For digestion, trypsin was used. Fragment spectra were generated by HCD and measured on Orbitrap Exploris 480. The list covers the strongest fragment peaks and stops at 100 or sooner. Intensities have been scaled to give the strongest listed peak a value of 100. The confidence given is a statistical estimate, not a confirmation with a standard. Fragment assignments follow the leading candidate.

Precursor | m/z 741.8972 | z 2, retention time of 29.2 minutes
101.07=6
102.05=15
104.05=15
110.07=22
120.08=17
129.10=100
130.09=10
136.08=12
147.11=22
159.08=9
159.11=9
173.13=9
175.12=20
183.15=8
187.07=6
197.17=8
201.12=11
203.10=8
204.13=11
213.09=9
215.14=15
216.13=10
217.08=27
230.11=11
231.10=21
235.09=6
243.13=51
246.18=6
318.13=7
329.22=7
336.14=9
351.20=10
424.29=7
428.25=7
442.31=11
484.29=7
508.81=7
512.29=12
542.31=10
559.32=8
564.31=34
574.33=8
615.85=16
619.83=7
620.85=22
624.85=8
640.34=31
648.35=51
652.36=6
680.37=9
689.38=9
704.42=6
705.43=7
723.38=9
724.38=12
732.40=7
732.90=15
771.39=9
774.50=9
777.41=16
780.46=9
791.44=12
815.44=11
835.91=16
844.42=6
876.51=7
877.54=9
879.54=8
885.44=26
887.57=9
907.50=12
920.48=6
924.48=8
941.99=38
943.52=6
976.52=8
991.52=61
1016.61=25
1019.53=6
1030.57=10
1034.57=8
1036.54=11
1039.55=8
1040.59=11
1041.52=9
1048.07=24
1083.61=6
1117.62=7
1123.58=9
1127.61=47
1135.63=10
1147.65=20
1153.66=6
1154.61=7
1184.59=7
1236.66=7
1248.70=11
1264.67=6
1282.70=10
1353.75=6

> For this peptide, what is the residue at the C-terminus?
S = serine.

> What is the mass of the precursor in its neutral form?
The m/z less the proton mass (1.00728), all multiplied by 2, is 1481.780 Da.

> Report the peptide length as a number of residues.
It contains 13 residues.

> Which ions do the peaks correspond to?
immonium E	102.05
immonium M	104.05
immonium F	120.08
a2	173.13
b2	201.12
y2-H2O	217.08
y2	235.09
y3-H2O	318.13
b3	329.22
y3	336.14
b4-H2O	424.29
b9++	508.81
b10++	574.33
b11-H2O++	615.85
b11++	624.85
b12-H2O++	680.37
b12++	689.38
precursor-H2O++	732.90
b8	887.57
b9	1016.61
b10	1147.65
b11	1248.70
y11-H2O	1264.67

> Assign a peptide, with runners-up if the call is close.
ISKIKGFLEMTES (0.99)

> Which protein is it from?
RNA polymerase sigma factor SigA (sigA, B2UM02), residues 676 to 688.

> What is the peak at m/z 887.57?
The signal at m/z 887.57 is annotated b8: the first 8 residues (ISKIKGFL), charge 1+.